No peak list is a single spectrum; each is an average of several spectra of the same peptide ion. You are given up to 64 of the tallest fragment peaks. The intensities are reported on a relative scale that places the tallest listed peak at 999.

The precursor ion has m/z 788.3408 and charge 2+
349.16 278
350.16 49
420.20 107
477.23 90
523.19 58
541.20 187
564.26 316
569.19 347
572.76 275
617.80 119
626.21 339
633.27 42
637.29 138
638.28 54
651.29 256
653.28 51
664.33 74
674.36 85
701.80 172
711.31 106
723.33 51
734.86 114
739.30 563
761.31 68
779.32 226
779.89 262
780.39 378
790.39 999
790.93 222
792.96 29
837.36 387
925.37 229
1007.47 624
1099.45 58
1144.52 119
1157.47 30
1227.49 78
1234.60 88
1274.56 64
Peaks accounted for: 349.16 [y_3 +SDK], 420.20 [y_4 +A], 477.23 [y_5 +G], 564.26 [y_6 +S], 651.29 [y_7 +S], 837.36 [y_8 +W], 1007.47 [y_10 +GL], 1144.52 [y_11 +H], 572.76 [y_11++], 637.29 [y_12++ +E], 701.80 [y_13++ +E], 569.19 [b_4], 626.21 [b_5 +G], 739.30 [b_6 +L], 925.37 [b_7 +W], 1099.45 [b_9 +SS], 1227.49 [b_11 +GA], 633.27 [y_7-H2O], 541.20 [a_4], 711.31 [a_6], 779.32 [precursor-H2O++], 350.16 [y_3 isotope]
Plausible peptides:
- (ac)-MEEHGLWSSGASDK (prob. 99%)
Modifications: acetylation on the N-terminus
Monoisotopic mass: 1574.6671 Da
Matched intensity: 64%
Bond coverage: 11 of 13
Order not shown by the fragments: S12-K14

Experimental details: The material is from Zea mays. Fragment ions were generated by CID.